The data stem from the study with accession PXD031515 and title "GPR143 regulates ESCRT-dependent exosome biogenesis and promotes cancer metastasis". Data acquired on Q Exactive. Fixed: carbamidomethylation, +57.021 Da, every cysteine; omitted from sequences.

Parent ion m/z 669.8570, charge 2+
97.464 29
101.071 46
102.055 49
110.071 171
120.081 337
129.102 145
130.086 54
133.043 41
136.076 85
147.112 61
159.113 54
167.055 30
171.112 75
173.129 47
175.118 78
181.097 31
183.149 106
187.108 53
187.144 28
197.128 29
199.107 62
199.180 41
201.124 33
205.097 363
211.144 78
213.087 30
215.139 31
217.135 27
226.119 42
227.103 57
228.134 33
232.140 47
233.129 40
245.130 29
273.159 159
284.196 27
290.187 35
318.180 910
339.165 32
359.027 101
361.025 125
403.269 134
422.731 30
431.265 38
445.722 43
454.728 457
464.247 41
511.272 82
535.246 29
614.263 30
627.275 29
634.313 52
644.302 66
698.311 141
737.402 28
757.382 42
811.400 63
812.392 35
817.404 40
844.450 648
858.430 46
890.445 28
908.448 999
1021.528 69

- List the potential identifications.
  #1 FGLLPLSM[+15.9949]TSTR (99%)

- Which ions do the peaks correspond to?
  y8 = 908.448, b3 = 318.180, y8-64 = 844.450, y8^2 = 454.728, b2 = 205.097, F immonium = 120.081, y6 = 698.311, a4 = 403.269, int. LP-28 = 183.149, y9^2 = 511.272, y1 = 175.118, int. LP = 211.144, int. GL = 171.112, y9 = 1021.528, y7 = 811.400, y6-64 = 634.313, int. LS-28 = 173.129, y8-18^2 = 445.722, y4 = 464.247, b4 = 431.265, a3 = 290.187, y7 M+1 = 812.392, int. LS = 201.124, y8-64^2 = 422.731, y8-18 = 890.445, int. GLL = 284.196

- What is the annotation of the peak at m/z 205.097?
  m/z 205.097 = b2; the first 2 residues (FG), charge 1+.

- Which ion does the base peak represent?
  The peak at m/z 908.448 belongs to y8, i.e. the last 8 residues (PLSMTSTR), charge 1+.

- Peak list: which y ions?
  y1, y4, y6, y7, y8 and y9.

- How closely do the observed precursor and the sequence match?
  -1.4 ppm, based on a calculated m/z of 669.8579.